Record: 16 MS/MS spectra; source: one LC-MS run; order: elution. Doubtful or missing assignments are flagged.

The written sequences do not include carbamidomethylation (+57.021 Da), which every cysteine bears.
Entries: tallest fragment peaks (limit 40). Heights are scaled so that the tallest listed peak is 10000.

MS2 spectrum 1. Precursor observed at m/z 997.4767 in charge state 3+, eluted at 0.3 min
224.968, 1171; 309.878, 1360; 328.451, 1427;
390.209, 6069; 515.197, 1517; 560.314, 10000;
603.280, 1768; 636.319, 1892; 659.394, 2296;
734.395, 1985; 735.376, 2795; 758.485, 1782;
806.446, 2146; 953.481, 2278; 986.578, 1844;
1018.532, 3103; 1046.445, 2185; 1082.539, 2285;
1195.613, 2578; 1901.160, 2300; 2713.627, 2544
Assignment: AVAGEAHVPFFSM[Oxidation]GGSSFIEM[Oxidation]FVGLGASR (prob. 0.90)
Mods: oxidation on M13 and oxidation on M21
Backbone bonds with an ion: 9 of 28
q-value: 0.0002
Marked peaks: y4+ = 390.209 | y6+ = 560.314 | b7+ = 636.319 | y7+ = 659.394 | b8+ = 735.376 | y8+ = 806.446 | y9+ = 953.481 | y10-CH4SO+ = 1018.532 | y10+ = 1082.539 | y11+ = 1195.613

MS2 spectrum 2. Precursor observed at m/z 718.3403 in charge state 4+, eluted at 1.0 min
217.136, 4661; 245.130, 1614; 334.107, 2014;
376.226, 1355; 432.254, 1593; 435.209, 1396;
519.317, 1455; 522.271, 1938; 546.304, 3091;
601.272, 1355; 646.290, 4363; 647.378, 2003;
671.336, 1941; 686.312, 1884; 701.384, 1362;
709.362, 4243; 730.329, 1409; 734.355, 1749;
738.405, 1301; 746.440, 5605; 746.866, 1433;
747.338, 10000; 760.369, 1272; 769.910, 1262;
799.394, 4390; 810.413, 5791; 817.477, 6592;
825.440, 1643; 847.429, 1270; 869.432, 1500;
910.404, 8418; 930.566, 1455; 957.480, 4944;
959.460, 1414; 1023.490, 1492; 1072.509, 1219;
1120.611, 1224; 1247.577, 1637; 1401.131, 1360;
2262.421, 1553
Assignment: VAIAHHLDDAVESFFM[Oxidation]NFTYNGSLR (prob. 0.90)
Mods: oxidation on M16
Backbone bonds with an ion: 6 of 24
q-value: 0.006
Marked peaks: y4+ = 432.254 | b10++ = 522.271 | y5+ = 546.304 | y10-NH3++ = 601.272 | y6+ = 709.362 | y7+ = 810.413 | y8+ = 957.480 | b19-H2O++ = 1072.509

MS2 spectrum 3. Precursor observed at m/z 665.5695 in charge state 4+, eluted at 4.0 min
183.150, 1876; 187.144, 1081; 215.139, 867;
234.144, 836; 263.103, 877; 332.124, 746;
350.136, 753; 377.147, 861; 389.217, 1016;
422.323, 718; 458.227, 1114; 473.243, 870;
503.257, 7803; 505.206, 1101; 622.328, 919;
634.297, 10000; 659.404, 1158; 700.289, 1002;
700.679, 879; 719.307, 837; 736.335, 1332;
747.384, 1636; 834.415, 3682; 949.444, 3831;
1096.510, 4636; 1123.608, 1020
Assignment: ITNEMFIQM[Oxidation]TQPIFDSLMNVDR (prob. 0.80); or ITNEMFIQMTQPIYDSLMNVDR (prob. 0.05)
Different peptides fit this precursor.
Marked peaks for the leading candidate: a2+ = 187.144 | b2+ = 215.139 | int FD = 263.103 | int FDS-H2O = 332.124 | int FDS = 350.136 | int QM[Oxidation]T = 377.147 | y3+ = 389.217 | b4+ = 458.227 | int PIFD = 473.243 | y4+ = 503.257 | int QM[Oxidation]TQ = 505.206 | y5+ = 634.297 | b6-NH3+ = 719.307 | b6+ = 736.335 | y6+ = 747.384 | y7+ = 834.415 | y8+ = 949.444 | y9+ = 1096.510

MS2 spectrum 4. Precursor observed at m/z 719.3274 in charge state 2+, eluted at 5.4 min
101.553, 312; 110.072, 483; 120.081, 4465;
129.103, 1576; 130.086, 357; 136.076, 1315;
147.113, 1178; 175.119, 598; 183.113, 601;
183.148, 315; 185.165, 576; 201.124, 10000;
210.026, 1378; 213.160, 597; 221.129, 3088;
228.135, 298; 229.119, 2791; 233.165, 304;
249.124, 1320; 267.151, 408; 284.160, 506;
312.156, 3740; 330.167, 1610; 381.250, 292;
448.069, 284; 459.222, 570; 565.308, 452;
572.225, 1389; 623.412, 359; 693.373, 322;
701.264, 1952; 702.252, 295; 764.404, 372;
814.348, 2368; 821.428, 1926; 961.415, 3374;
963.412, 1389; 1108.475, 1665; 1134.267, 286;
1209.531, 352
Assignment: none found

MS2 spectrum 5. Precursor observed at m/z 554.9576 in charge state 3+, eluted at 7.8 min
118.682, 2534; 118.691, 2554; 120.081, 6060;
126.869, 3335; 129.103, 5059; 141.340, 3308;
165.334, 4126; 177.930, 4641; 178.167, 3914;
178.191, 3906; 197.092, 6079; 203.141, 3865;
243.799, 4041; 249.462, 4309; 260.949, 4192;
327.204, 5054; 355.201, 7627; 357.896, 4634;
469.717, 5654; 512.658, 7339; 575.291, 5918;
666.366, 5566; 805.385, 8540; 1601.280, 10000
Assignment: no confident match

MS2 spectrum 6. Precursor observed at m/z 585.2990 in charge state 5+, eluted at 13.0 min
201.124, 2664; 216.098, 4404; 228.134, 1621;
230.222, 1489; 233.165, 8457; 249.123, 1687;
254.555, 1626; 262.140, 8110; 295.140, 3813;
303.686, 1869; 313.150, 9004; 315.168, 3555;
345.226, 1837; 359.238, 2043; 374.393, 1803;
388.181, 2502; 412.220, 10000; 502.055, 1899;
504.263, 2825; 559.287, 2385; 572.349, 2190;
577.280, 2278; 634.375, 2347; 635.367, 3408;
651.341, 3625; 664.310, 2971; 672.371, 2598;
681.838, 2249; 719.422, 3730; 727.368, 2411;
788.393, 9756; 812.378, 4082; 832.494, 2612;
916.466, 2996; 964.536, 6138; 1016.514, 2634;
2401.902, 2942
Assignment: not identified

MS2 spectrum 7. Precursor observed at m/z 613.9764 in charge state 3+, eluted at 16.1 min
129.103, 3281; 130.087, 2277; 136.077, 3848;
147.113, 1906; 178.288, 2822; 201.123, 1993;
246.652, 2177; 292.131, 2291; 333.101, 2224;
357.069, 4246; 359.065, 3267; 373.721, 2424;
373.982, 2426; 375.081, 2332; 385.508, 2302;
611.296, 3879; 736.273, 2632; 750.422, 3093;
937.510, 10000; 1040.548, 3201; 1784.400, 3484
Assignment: unknown

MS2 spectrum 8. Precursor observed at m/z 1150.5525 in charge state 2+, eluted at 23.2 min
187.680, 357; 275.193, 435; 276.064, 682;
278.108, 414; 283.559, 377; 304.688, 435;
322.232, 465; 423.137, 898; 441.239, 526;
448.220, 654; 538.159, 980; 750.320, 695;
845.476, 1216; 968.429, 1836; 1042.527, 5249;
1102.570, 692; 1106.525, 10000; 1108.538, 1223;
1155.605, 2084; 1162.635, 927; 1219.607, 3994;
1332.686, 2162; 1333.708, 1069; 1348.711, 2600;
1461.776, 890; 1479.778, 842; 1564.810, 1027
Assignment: VLCDFDAFLLPETLMSGM[Oxidation]PK (prob. 0.70); or VLCDFDAFLLPETLM[Oxidation]SGMPK (prob. 0.20)
The doubt is over which residue is modified.
Marked peaks for the leading candidate: int CD = 276.064 | int CDF = 423.137 | y4+ = 448.220 | int CDFD = 538.159 | b6+ = 750.320 | b8+ = 968.429 | y10-CH4SO+ = 1042.527 | y10+ = 1106.525 | y11-CH4SO+ = 1155.605 | y11+ = 1219.607 | y12+ = 1332.686 | y13-H2O+ = 1461.776 | y13+ = 1479.778

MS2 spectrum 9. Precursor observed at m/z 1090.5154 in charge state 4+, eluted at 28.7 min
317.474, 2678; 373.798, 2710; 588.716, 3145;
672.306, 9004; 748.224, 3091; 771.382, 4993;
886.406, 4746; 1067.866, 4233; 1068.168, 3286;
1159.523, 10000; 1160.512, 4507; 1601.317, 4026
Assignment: NHASYVVDWSPM[Oxidation]GCQTGFYLTVLNHDNYTEILEVLEK (prob. 0.60)
Marked peaks: b6+ = 672.306 | b7+ = 771.382 | b8+ = 886.406 | b10+ = 1159.523

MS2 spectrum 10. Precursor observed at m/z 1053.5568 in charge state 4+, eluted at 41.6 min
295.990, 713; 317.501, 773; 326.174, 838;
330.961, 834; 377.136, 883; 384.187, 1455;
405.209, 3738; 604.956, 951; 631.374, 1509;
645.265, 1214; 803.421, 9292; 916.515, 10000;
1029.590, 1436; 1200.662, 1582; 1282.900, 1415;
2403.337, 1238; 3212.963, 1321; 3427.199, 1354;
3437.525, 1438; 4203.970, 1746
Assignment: unassigned

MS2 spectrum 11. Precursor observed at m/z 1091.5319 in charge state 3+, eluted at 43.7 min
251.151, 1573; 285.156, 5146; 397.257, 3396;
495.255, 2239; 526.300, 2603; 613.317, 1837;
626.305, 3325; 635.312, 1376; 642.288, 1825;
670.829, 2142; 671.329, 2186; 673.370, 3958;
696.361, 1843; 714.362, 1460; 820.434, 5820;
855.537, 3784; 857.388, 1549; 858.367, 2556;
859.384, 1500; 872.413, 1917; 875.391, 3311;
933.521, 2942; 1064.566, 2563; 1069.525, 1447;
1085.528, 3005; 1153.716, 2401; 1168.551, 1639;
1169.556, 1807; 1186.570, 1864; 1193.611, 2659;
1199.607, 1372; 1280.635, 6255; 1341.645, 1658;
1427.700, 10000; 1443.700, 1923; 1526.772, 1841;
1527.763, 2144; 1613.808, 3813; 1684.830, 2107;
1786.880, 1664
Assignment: QGVLNM[Oxidation]DTPLTTAETASVFSEMLFFEHLK (prob. 0.99)
Mods: oxidation on M6
Backbone bonds with an ion: 16 of 28
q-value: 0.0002
Marked peaks: int HL = 251.151 | b3+ = 285.156 | y3+ = 397.257 | b5-NH3+ = 495.255 | y4+ = 526.300 | int PLTTAE = 613.317 | b6-NH3+ = 642.288 | y5+ = 673.370 | y11++ = 714.362 | y6+ = 820.434 | b8-H2O+ = 857.388 | b8-NH3+ = 858.367 | b8+ = 875.391 | y7+ = 933.521 | y8+ = 1064.566 | b10+ = 1085.528 | b11-H2O+ = 1168.551 | b11-NH3+ = 1169.556 | b11+ = 1186.570 | y9+ = 1193.611 | y21++ = 1199.607 | y10+ = 1280.635 | b13-NH3+ = 1341.645 | y11+ = 1427.700 | y12+ = 1526.772 | y12+ M+1 = 1527.763 | y13+ = 1613.808 | y14+ = 1684.830

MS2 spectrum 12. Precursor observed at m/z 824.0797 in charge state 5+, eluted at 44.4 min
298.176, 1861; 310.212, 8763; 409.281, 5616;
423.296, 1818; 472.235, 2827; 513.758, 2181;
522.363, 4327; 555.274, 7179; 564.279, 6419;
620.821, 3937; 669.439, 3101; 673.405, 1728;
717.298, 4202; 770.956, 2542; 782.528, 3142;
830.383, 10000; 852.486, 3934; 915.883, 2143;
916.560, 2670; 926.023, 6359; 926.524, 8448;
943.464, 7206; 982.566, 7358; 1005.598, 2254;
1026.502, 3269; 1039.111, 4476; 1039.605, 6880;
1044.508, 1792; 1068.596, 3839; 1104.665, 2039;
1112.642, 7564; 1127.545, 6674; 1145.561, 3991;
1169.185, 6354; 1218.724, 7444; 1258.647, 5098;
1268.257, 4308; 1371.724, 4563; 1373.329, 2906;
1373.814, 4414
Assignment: [Acetyl]-MGQTKEIITTLLPLVVLFLIFYFLIVRPQRQQQK (prob. 0.40); or MGQTK[Acetyl]EIITTLLPLVVLFLIFYFLIVRPQRQQQK (prob. 0.35); or M[Oxidation]GQIRDILTTLLPLVVLFLIFYFLIVRPQRQQQK (prob. 0.15)
Marked peaks for the leading candidate: int PLV = 310.212 | int PLVV = 409.281 | int LPLV = 423.296 | b9-H2O++ = 513.758 | int PLVVL = 522.363 | int PLVVLF = 669.439 | y12++ = 770.956 | y13++ = 852.486 | y22+++ = 915.883 | y14++ = 926.023 | y14++ M+1 = 926.524 | y15++ = 982.566 | y16++ = 1039.111 | y16++ M+1 = 1039.605 | y8+ = 1068.596 | y17++ = 1112.642 | y18++ = 1169.185 | y19++ = 1218.724 | b11+ = 1258.647 | y20++ = 1268.257 | y22++ = 1373.329

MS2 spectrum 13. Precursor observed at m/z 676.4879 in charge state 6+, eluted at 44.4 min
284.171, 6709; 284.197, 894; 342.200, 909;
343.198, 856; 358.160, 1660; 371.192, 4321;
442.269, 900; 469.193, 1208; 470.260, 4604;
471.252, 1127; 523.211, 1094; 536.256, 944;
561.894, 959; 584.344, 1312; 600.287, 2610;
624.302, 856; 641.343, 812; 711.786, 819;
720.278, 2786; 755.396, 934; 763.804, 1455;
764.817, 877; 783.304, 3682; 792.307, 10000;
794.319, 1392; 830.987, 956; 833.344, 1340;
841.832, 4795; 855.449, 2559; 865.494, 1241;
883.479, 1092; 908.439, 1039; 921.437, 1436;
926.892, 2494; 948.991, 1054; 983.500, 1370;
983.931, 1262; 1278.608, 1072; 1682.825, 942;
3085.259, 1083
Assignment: GAEIVLDGVEYMVLELEDILGIVGSGSCCHTNSHDHK (prob. 0.90)
Mods: only the fixed ones
Backbone bonds with an ion: 10 of 36
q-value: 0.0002
Marked peaks: y2+ = 284.171 | int ILG = 284.197 | int EIV = 342.200 | a4+ = 343.198 | int LED = 358.160 | b4+ = 371.192 | b5+ = 470.260 | y4+ = 536.256 | y12++ = 720.278 | b8+ = 755.396 | y14-H2O++ = 783.304 | y14++ = 792.307 | y15++ = 841.832 | y17++ = 926.892 | b10+ = 983.500

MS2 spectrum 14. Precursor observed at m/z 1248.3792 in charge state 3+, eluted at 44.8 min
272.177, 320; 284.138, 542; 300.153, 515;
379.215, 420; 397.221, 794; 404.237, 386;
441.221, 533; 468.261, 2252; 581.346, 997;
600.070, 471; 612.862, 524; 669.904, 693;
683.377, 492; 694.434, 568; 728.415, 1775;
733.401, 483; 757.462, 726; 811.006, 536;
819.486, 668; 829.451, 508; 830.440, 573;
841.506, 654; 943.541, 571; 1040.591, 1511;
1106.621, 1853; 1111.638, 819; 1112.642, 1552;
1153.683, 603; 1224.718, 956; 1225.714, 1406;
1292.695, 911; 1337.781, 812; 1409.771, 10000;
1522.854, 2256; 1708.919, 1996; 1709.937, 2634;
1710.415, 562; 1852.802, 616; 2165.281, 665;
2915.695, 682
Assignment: IPLGKFTPWLAIIEGILTAWIPAWLLFIQHWV (prob. 0.90)
Mods: none
Backbone bonds with an ion: 10 of 31
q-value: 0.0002
Marked peaks: int PW = 284.138 | int IEG = 300.153 | int PWL = 397.221 | y3+ = 441.221 | int PWLA = 468.261 | int PWLAI = 581.346 | b11++ = 612.862 | int PAWLLF = 728.415 | b7+ = 757.462 | y6+ = 829.451 | b9+ = 1040.591 | b10+ = 1153.683 | b11+ = 1224.718 | b11+ M+1 = 1225.714 | b12+ = 1337.781 | y11+ = 1409.771 | y12+ = 1522.854 | y13+ = 1708.919 | y13+ M+1 = 1709.937

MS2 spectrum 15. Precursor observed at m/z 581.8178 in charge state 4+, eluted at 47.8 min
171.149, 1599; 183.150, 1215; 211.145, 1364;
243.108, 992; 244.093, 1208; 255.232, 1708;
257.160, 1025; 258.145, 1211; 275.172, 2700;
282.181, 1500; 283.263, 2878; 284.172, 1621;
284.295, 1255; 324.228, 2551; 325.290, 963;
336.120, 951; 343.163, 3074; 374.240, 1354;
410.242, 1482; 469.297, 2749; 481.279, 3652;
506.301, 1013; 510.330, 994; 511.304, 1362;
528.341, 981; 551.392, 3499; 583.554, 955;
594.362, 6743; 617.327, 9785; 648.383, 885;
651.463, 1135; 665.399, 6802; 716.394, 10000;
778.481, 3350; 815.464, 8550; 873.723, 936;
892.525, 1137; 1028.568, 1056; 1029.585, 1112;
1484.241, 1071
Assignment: no confident match
A peptide near this m/z would explain some peaks: APLAQIAINAGYDGGVVVNEVQK, charge 4, m/z 582.32; its peaks: y2+ = 275.172 | b3+ = 282.181 | y3+ = 374.240 | b5+ = 481.279 | b6+ = 594.362 | y5+ = 617.327 | b7+ = 665.399 | y6+ = 716.394 | b8+ = 778.481 | y7+ = 815.464 | b9+ = 892.525 | y10+ = 1028.568

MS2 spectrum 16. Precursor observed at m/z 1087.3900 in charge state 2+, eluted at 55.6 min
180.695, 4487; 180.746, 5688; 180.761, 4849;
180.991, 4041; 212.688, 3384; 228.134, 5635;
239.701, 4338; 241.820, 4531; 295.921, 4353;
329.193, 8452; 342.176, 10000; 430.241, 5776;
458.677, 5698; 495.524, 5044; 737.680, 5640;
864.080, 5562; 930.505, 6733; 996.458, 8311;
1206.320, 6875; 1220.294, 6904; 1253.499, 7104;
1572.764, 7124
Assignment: no peptide assigned

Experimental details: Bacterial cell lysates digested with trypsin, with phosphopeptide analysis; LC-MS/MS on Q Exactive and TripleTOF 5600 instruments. Recorded for this sample: organism: Helicobacter pylori. The peptides come from proteins digested with trypsin.